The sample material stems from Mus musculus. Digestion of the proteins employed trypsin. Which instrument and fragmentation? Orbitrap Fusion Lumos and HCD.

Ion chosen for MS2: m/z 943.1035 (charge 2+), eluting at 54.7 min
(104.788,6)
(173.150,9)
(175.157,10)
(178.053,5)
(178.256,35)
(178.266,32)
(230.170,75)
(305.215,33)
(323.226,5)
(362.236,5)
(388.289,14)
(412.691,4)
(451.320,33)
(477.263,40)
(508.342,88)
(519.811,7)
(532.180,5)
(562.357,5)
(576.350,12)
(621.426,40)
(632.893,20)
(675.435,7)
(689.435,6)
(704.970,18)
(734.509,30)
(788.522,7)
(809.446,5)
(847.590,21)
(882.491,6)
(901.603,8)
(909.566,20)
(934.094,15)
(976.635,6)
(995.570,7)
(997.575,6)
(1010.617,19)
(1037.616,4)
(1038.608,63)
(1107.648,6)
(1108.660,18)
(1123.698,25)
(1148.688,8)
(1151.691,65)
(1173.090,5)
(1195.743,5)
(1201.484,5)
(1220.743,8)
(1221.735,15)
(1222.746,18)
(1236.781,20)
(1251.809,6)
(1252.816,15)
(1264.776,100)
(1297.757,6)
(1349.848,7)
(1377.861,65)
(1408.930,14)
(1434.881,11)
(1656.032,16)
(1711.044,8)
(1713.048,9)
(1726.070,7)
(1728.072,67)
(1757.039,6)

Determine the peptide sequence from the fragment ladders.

The 2+ precursor at m/z 943.1035 corresponds to a neutral mass of 1884.192 Da.

Start at 19.018 (water plus a proton) and follow the y series from the C-terminus:
y1 451.320: +432.302 = K(+304.21)
y2 508.342: +57.022 = G
y3 621.426: +113.084 = L/I
y4 734.509: +113.083 = L/I
y5 847.590: +113.081 = L/I
y6 976.635: +129.045 = E
y7 1408.930: +432.295 = K(+304.21)
Subtract the last y ion from the whole peptide (MH+): 476.27 = a gap, perhaps D + G, after taking off the terminal +304.21

Beginning at a proton (1.007), read the b ions from the N-terminus:
b1 362.236: +361.229 = G with the terminal +304.21
b2 477.263: +115.027 = D
b3 909.566: +432.303 = K(+304.21)
b4 1038.608: +129.042 = E
b5 1151.691: +113.083 = L/I
b6 1264.776: +113.085 = L/I
b7 1377.861: +113.085 = L/I
b8 1434.881: +57.020 = G
Going from the last b ion to the whole peptide (MH+ minus water): 432.31 = K(+304.21)

The matched peptide is [TMTpro]-GDK[TMTpro]ELLIGK[TMTpro], calculated mass 1884.187 Da. The steps do not tell L from I, so the letters chosen there are not shown by the ladders.

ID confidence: near certain
Assigned peaks: y1 at 451.32, y2 at 508.34, y3 at 621.43, y4 at 734.51, y5 at 847.59, y6 at 976.64, y7 at 1408.93, y7^2 at 704.97, b1 at 362.24, b2 at 477.26, b3 at 909.57, b4 at 1038.61, b4^2 at 519.81, b5 at 1151.69, b5^2 at 576.35, b6 at 1264.78, b6^2 at 632.89, b7 at 1377.86, b7^2 at 689.44, b8 at 1434.88, a4 at 1010.62, a5 at 1123.70, a6 at 1236.78, precursor-H2O^2 at 934.09, int. K[TMTpro]EL at 675.44, int. K[TMTpro]ELL at 788.52, cleaved tag at 305.22